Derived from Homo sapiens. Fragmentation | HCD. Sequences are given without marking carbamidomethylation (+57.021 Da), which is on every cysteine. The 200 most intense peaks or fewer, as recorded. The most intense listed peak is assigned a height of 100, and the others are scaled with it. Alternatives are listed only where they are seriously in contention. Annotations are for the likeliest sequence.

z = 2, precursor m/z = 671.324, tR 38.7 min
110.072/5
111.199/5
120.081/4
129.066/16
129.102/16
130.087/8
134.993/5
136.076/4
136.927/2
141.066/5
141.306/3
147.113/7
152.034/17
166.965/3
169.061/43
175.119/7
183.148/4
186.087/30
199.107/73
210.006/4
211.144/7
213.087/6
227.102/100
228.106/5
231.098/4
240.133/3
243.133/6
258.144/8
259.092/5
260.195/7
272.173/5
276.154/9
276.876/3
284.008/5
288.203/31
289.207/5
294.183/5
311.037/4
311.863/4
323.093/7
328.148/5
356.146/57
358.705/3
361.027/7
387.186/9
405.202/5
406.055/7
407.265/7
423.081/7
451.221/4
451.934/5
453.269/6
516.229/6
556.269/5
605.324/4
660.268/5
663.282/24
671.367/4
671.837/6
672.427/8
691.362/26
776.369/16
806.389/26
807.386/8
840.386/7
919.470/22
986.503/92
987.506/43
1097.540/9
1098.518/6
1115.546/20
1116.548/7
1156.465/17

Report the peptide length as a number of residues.
The peptide is 11 residues long.

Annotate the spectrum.
129.102: y1-H2O, 130.087: y1-NH3, 147.113: y1, 183.148: int(PL-CO), 199.107: a2, 211.144: int(PL), 227.102: b2, 228.106: b2 iso1, 231.098: int(EE-CO), 243.133: int(LE), 258.144: y2-H2O, 259.092: int(EE), 276.154: y2, 328.148: a3, 356.146: b3, 387.186: y3-H2O, 405.202: y3, 453.269: int(EPLL), 516.229: y4-H2O, 663.282: y5, 776.369: y6, 986.503: y8, 987.506: y8 iso1, 1097.540: y9-H2O, 1098.518: y9-NH3, 1115.546: y9, 1116.548: y9 iso1

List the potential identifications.
PEEPLLEEEEK (99%)

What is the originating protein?
Reticulon-2 (RTN2, O75298), residues 231 to 241.